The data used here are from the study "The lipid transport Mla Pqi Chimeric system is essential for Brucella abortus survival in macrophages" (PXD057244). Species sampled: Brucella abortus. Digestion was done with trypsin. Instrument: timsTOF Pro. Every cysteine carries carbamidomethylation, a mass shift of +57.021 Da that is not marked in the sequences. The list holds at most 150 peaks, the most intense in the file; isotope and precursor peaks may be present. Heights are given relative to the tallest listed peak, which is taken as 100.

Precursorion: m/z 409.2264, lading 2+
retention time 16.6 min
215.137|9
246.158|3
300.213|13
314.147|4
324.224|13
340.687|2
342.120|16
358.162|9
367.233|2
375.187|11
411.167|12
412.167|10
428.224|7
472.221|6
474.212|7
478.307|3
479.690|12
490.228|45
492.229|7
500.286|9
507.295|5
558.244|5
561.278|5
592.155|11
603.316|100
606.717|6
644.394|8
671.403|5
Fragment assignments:
m/z 603.316: y5+
m/z 490.228: y4+
m/z 215.137: b2+
m/z 358.162: int IDE
m/z 472.221: y4-H2O+
m/z 246.158: y2+
Proposed peptides:
1. TIIDEAR 80%